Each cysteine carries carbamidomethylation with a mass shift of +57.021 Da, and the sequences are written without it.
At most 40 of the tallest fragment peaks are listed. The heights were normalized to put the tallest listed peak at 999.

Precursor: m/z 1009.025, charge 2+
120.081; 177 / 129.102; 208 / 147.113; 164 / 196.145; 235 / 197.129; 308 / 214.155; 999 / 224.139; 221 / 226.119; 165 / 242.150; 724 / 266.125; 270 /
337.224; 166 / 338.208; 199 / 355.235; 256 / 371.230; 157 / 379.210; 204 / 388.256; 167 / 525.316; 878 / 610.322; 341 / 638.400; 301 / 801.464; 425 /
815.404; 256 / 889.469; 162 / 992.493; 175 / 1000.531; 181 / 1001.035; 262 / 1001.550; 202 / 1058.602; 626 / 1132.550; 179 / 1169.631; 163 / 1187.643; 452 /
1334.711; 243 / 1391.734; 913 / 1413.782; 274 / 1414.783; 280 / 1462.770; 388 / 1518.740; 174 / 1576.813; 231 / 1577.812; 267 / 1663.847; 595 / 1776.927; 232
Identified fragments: none
Call: no confident match
Precursor neutral mass: 2016.035 Da

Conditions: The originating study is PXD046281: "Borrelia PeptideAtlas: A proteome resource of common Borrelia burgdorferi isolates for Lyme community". The sample comes from Borreliella burgdorferi. The sample: run type: fraction series; strain: B31-5A4; extract: total proteome, high pH reversed-phase fractionation; fraction: fraction 9.